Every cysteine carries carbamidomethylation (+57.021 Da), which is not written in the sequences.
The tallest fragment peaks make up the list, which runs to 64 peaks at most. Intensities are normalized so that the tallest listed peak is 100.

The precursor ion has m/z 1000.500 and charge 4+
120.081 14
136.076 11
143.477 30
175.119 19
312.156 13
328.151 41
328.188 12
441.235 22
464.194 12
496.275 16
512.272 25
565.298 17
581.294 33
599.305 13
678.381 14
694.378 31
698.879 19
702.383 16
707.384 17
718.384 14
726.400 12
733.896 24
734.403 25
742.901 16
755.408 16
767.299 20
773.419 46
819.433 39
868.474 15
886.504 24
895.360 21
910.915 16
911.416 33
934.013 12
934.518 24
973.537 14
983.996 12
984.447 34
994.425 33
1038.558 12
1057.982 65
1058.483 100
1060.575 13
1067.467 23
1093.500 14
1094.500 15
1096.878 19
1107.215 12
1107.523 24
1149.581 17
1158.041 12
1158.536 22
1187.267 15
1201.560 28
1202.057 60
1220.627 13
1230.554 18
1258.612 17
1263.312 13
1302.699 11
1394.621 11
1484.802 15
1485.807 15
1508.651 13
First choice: (+42.01)-LGDLASIPIKFDTAISTVFFAQLDYHVVQTSDECR (good, 85%); alternatively none of these (speculative, 15%)
Molecular formula: C180H276N44O57S
Calculated monoisotopic mass: 3997.9772 Da
Share of listed intensity explained: 66%
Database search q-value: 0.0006
Organism: Caenorhabditis elegans
Ion assignments: 1058.48 y17++ isotope | 1057.98 y17++ | 1202.06 y20++ isotope | 328.15 b3 | 984.45 y16++ | 911.42 y15++ isotope | 581.29 b6-H2O | 994.43 y8 | 694.38 b7-H2O | 1201.56 y20++ | 512.27 b5 | 734.40 b14-H2O++ isotope | 733.90 b14-H2O++ | 934.52 b18-H2O++ isotope | 1107.52 y18++ | 441.24 b4 | 1158.54 y19++ isotope | 895.36 y7 | 767.30 y6 | 698.88 b13-NH3++ | 175.12 y1 | 1230.55 y10 | 707.38 b13++ | 702.38 int PIKFDT | 742.90 b14++ | 910.92 y15++ | 1485.81 b14 isotope | 1484.80 b14 | 1094.50 y9 isotope | 120.08 immonium F | 1093.50 y9 | 1508.65 y12 | 599.31 b6 | 464.19 y3 | 1158.04 y19++ | 934.01 b18-H2O++ | 136.08 immonium Y

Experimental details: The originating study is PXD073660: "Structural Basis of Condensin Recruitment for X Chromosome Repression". Sample species: Caenorhabditis elegans. Sample details: treatment: BS3 cross-linking; dose: 0.5 mM BS3; extract: in-gel trypsin digest of cross-linked bands. Protease for the digest: trypsin. Acquisition was done on Orbitrap Ascend.